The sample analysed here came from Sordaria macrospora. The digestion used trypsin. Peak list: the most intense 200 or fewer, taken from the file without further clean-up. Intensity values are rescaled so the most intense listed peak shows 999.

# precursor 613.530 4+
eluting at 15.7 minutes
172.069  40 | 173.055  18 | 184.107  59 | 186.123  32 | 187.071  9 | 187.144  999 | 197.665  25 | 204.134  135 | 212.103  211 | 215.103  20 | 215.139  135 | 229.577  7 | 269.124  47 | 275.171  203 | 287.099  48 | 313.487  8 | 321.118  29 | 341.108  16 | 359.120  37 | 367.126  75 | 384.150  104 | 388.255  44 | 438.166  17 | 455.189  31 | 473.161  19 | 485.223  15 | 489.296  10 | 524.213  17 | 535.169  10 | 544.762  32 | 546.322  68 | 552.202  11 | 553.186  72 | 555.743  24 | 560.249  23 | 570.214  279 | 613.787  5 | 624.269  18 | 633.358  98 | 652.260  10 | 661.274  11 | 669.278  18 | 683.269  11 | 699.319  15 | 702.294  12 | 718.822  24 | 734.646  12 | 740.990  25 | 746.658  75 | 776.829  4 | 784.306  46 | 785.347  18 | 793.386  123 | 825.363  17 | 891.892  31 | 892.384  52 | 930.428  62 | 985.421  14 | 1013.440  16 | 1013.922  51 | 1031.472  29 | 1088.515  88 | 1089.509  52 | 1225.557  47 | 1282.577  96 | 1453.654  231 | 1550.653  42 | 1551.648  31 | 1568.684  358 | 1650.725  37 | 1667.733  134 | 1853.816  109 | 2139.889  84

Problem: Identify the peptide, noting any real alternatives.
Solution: TIPNGDADVDGNGHGTHC(cam)SGTIAGK
Assignment confidence: 99%

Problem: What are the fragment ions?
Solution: GD internal = 173.055 | PN-CO internal = 184.107 | y2-H2O = 186.123 | DA internal = 187.071 | a2 = 187.144 | y2 = 204.134 | PN internal = 212.103 | DV internal = 215.103 | b2 = 215.139 | PNG internal = 269.124 | y3 = 275.171 | NGD internal = 287.099 | GDAD internal = 359.120 | PNGD internal = 384.150 | y4 = 388.255 | PNGDA internal = 455.189 | y15+++ = 485.223 | y5 = 489.296 | y11++ = 544.762 | y6 = 546.322 | PNGDAD internal = 570.214 | y7 = 633.358 | b15-NH3++ = 702.294 | y15-NH3++ = 718.822 | y8 = 793.386 | y17-H2O++ = 825.363 | y18++ = 891.892 | y21++ = 1013.440 | y11 = 1088.515 | y12 = 1225.557 | y13 = 1282.577 | y15 = 1453.654 | y16-H2O = 1550.653 | y16-H2O 13C = 1551.648 | y16 = 1568.684 | y17-NH3 = 1650.725 | y17 = 1667.733 | y19 = 1853.816 | y22 = 2139.889

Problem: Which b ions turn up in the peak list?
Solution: b2.